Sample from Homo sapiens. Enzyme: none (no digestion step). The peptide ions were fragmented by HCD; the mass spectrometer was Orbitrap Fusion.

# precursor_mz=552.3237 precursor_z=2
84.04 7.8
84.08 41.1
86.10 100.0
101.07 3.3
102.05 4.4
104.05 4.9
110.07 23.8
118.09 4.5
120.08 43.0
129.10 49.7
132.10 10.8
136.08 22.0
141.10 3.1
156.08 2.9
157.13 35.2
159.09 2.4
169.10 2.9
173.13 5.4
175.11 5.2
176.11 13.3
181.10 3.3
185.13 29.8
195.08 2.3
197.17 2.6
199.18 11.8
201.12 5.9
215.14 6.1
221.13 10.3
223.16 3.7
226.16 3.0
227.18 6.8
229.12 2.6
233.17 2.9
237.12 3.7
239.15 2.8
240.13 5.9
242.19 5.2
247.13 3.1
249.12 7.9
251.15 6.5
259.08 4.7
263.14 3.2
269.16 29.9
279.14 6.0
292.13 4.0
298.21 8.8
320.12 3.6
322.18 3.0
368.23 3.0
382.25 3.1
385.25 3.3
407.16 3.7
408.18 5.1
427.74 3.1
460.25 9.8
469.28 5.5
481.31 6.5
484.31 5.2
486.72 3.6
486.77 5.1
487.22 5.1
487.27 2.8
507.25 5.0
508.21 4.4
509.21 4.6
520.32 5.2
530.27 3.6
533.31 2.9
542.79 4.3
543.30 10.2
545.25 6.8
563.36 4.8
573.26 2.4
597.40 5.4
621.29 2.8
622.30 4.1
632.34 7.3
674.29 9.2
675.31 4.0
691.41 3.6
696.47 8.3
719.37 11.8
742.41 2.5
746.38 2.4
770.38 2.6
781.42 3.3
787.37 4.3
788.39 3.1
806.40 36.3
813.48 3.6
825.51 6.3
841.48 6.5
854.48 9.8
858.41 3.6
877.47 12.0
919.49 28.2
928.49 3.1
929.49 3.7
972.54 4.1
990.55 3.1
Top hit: ILKEIVEM[+15.9949]L
Probability correct: 99%
Modifications: oxidation on M8; Molecular formula: C50H90N10O15S; Calculated mass: 1102.6308 Da; Error: +1.9 ppm; Explained intensity: 30%; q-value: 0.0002; Organism: Homo sapiens; Measured neutral mass: 1102.633 Da; Order not fixed by the main ion series: K3-E4
Peak identities: y1 132.10, y2 279.14, y3 408.18, y4 507.25, y7 877.47, y8 990.55, b2 227.18, b4 484.31, b5 597.40, b6 696.47, b7 825.51, b8 972.54, b8 2+ 486.77, y2-CH4SO 215.14, y7-CH4SO 813.48, y8-NH3 2+ 487.27, a2 199.18, prec-CH4SO 2+ 520.32, immonium E-H2O 84.04, immonium K-NH3 84.08, immonium L/I 86.10, immonium E 102.05, immonium M 104.05